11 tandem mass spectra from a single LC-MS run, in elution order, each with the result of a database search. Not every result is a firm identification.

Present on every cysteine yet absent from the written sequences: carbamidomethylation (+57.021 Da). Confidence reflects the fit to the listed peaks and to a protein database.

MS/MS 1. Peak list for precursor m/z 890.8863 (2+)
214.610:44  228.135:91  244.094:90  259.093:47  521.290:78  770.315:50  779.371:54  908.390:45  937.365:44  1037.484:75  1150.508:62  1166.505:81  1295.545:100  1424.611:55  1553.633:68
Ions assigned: 521.290: y5; 779.371: y7; 1166.505: y10; 1295.545: y11; 1424.611: y12; 1553.633: y13; 228.135: b2; 244.094: internal NE; 259.093: internal EE
Best candidate: INEEEEEEEESSSLK
Reliability: 0.90
Monoisotopic mass: 1779.7534 Da; Cleavages seen: 6 of 14

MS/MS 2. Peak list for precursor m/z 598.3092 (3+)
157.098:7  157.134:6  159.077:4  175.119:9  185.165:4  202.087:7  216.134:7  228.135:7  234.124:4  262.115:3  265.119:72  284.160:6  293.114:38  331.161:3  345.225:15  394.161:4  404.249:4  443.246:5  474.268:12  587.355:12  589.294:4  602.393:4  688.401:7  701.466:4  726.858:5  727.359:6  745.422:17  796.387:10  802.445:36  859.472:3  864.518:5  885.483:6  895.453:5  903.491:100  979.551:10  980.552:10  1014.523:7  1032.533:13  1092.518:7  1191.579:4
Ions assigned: 1092.518: y9; 1191.579: y10; 726.858: y12^2; 157.098: b2; 228.135: b3; 802.445: b8; 727.359: y12^2 M+1
Best candidate: GVAINFVTNDDKEKDK
Reliability: 0.90
Monoisotopic mass: 1791.9003 Da; Cleavages seen: 6 of 15
Probably co-isolated: SKDYVVVSGLK (2+), giving 216.134: b2; 331.161: b3; 404.249: y4; 864.518: y8; 979.551: y9

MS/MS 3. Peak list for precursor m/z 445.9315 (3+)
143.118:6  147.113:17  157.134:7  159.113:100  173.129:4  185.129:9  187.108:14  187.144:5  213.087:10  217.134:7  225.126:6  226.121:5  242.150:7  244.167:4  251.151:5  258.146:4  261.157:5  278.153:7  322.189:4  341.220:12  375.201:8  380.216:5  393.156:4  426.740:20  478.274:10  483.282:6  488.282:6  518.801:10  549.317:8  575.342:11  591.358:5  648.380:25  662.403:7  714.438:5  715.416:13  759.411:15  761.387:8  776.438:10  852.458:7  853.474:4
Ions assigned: 147.113: y1; 261.157: y2; 375.201: y3; 488.282: y4; 715.416: y6; 426.740: y7^2; 483.282: y8^2; 518.801: y9^2; 575.342: y10^2; 187.108: b2; 159.113: a2; 157.134: internal IA-28; 185.129: internal IA; 251.151: internal LH; 322.189: internal ALH; 341.220: internal NLI
Best candidate: SVIALHNLINNK
Reliability: 0.99
Monoisotopic mass: 1334.7670 Da; Cleavages seen: 9 of 11
Probably co-isolated: IQGLSLMK (2+), giving 242.150: b2; 278.153: y2; 478.274: y4; 591.358: y5; 648.380: y6; 776.438: y7

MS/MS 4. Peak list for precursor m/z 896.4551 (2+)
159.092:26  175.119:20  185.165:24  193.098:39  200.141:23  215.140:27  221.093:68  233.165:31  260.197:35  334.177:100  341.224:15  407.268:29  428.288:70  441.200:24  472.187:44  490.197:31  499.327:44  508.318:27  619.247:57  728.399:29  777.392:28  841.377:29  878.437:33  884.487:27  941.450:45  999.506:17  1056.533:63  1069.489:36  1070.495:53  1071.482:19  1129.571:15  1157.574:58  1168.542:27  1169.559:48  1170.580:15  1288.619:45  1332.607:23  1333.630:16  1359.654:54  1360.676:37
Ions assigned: 260.197: y2; 428.288: y4; 499.327: y5; 728.399: y7; 884.487: y9; 999.506: y10; 1056.533: y11; 1157.574: y12; 1288.619: y13; 1359.654: y14; 221.093: b2; 334.177: b3; 777.392: y16-18^2; 193.098: a2
Best candidate: GYLVAMTGDGVNDAPALK
Reliability: 0.99
Monoisotopic mass: 1790.8873 Da; Cleavages seen: 12 of 17

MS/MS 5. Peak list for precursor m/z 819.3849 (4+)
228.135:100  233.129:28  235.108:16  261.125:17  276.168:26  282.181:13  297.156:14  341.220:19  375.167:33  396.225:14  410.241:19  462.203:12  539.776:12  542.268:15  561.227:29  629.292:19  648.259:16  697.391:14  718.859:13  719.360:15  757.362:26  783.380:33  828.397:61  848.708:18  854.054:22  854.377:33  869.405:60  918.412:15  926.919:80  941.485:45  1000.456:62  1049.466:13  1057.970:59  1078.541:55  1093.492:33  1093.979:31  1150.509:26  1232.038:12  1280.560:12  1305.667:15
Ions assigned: 276.168: y2; 542.268: y4; 757.362: y6; 828.397: y7; 941.485: y8; 1078.541: y9; 539.776: y9^2; 1305.667: y11; 718.859: y12^2; 783.380: y13^2; 869.405: y15^2; 926.919: y16^2; 1000.456: y17^2; 1057.970: y18^2; 1093.492: y19^2; 1150.509: y20^2; 1232.038: y21^2; 1280.560: y22^2; 854.054: y22^3; 228.135: b2; 341.220: b3; 918.412: y16-17^2; 410.241: b4-18; 697.391: b7-18; 233.129: internal PY-28; 261.125: internal PY; 375.167: internal PYN; 462.203: internal SPYN; 719.360: y12^2 M+1
Best candidate: LNLSVTSPYNADFDGDEMNLHLAQSHETR
Reliability: 0.99
Monoisotopic mass: 3273.4997 Da; Cleavages seen: 19 of 28

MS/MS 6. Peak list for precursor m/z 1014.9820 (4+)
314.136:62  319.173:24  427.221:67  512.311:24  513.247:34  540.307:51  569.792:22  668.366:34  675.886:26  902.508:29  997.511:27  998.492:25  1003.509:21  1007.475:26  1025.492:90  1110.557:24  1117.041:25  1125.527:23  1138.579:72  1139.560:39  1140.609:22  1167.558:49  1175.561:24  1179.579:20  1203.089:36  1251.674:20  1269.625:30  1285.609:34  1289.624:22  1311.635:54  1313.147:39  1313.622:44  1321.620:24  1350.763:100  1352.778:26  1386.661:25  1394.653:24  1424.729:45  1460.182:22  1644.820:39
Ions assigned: 902.508: y8; 1140.609: y10; 1350.763: y12; 675.886: y12^2; 1117.041: y19^2; 1167.558: y20^2; 1203.089: y21^2; 1386.661: y24^2; 1460.182: y25^2; 314.136: b3; 427.221: b4; 540.307: b5; 668.366: b7; 1025.492: b11; 1138.579: b12; 1285.609: b13; 1007.475: b11-18; 512.311: a5
Best candidate: SPELIGAGDQGIM(ox)FGYATDETENYMPLTHHYATLLGK
Reliability: 0.85
Competing matches: SPELIGAGDQGIMFGYATDETENYM(ox)PLTHHYATLLGK (0.05)
Same sequence; the site is what is uncertain.
Monoisotopic mass: 4055.8921 Da; Cleavages seen: 13 of 36

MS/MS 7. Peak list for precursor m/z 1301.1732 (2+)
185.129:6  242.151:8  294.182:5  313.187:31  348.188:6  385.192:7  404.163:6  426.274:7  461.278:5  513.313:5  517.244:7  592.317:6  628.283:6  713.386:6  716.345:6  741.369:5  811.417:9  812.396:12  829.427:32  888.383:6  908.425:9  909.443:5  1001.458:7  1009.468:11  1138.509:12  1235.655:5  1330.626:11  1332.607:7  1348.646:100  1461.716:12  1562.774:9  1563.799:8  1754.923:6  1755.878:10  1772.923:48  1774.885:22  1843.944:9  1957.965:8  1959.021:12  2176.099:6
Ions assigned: 348.188: y3; 461.278: y4; 592.317: y5; 908.425: y8; 1009.468: y9; 1138.509: y10; 1348.646: y12; 1461.716: y13; 1562.774: y14; 1772.923: y16; 1843.944: y17; 1957.965: y18; 2176.099: y20; 185.129: b2; 313.187: b3; 426.274: b4; 513.313: b5; 829.427: b8; 1330.626: y12-18; 1754.923: y16-18; 1755.878: y16-17; 741.369: b7-17; 811.417: b8-18; 812.396: b8-17; 909.443: b9-17; 242.151: internal LQ; 404.163: internal SMNA
Best candidate: ALQISMNAPLTIPIETSNDMINSK
Reliability: 0.99
Monoisotopic mass: 2600.3190 Da; Cleavages seen: 16 of 23

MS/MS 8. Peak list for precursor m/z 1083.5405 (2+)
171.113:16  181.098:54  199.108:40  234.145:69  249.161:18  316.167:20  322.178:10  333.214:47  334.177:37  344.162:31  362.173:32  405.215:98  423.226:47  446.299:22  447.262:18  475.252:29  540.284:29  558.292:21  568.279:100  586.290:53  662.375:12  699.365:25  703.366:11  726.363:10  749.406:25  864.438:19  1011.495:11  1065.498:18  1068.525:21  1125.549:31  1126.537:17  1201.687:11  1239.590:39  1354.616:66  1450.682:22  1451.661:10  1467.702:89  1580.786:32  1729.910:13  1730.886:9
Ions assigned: 234.145: y2; 333.214: y3; 446.299: y4; 662.375: y6; 749.406: y7; 864.438: y8; 1011.495: y9; 1068.525: y10; 1125.549: y11; 1239.590: y12; 1354.616: y13; 1467.702: y14; 1580.786: y15; 322.178: b3; 423.226: b4; 586.290: b5; 1450.682: y14-17; 405.215: b4-18; 568.279: b5-18; 558.292: a5; 171.113: internal PT-28; 181.098: internal PT-18; 199.108: internal PT; 344.162: internal PTY-18; 362.173: internal PTY; 703.366: internal PTYILD
Best candidate: (pyro)-QIPTYILDNGGFDSSEIVSK
Reliability: 0.99
Monoisotopic mass: 2165.0528 Da; Cleavages seen: 15 of 19

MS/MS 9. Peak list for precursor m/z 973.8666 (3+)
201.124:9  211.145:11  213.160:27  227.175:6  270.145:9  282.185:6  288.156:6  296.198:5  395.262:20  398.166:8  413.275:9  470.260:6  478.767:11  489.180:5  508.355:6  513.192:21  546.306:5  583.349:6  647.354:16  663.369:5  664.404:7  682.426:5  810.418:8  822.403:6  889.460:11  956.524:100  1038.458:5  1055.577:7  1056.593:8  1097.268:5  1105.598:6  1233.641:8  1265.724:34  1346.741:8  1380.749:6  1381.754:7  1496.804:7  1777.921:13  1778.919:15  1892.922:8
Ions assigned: 546.306: y4; 956.524: y8; 478.767: y8^2; 1055.577: y9; 1265.724: y11; 1380.749: y12; 1777.921: y16; 889.460: y16^2; 1892.922: y17; 213.160: b2; 413.275: b4; 395.262: b4-18; 508.355: b5-18; 682.426: b7-18; 201.124: internal LS; 211.145: internal PL; 227.175: internal LL; 270.145: internal SIS-18; 288.156: internal SIS; 398.166: internal DPNA; 513.192: internal PNADD; 647.354: internal PEIAHV; 1381.754: y12 M+1; 1778.919: y16 M+1
Best candidate: VLLSISSLLTDPNADDPLVPEIAHVYK
Reliability: 0.90
Monoisotopic mass: 2918.5641 Da; Cleavages seen: 9 of 26

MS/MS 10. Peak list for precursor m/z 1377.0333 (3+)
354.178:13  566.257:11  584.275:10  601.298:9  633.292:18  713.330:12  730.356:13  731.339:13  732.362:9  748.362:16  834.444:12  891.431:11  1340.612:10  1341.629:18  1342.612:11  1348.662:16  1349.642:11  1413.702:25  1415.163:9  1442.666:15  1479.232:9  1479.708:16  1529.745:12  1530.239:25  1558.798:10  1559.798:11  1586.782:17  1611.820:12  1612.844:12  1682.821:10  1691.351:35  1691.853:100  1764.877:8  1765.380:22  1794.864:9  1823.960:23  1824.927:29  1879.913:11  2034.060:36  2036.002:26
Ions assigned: 834.444: y7; 1611.820: y14; 2034.060: y18; 1413.702: y25^2; 1479.232: y26^2; 1529.745: y27^2; 1691.351: y30^2; 1764.877: y31^2; 601.298: b6; 748.362: b7; 1682.821: y30-17^2; 354.178: b4-18; 584.275: b6-17; 730.356: b7-18; 731.339: b7-17; 1530.239: y27^2 M+1; 1691.853: y30^2 M+1; 1765.380: y31^2 M+1
Best candidate: NGSITQFPILTMPNDDITHPIPDLTGYITEGQIFVDR
Reliability: 0.60

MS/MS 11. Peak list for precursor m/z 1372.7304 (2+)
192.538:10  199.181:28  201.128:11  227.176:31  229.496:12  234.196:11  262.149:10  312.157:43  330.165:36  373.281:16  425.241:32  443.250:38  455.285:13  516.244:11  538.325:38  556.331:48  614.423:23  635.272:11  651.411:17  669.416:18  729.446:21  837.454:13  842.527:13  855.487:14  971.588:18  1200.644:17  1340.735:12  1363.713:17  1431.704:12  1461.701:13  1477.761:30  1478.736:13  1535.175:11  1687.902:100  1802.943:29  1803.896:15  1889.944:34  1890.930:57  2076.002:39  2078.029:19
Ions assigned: 373.281: y3; 614.423: y5; 729.446: y6; 842.527: y7; 971.588: y8; 1200.644: y10; 1363.713: y11; 1477.761: y12; 1687.902: y14; 1802.943: y15; 1889.944: y16; 2076.002: y17; 227.176: b2; 455.285: b4; 556.331: b5; 669.416: b6; 855.487: b7; 538.325: b5-18; 651.411: b6-18; 199.181: a2; 312.157: internal IDT-18; 330.165: internal IDT; 443.250: internal IIDT; 516.244: internal DTLW
Best candidate: IIIDTLWSDPINYNDELDLQLLK
Reliability: 0.99
Monoisotopic mass: 2743.4320 Da; Cleavages seen: 15 of 22

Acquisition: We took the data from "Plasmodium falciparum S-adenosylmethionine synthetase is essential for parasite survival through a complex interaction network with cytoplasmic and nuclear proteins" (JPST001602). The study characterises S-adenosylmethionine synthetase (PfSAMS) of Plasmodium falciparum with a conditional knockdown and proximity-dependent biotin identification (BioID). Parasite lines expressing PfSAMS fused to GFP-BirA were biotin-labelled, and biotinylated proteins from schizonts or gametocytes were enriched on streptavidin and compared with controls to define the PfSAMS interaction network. Recorded for this sample: organism: Plasmodium falciparum; strain: NF54; extract: streptavidin pull-down of biotinylated proteins; method: nanoLC-MS/MS Orbitrap Exploris 480 DDA positive mode. The protein sample was treated with trypsin for digestion. Precursor fragmentation: HCD.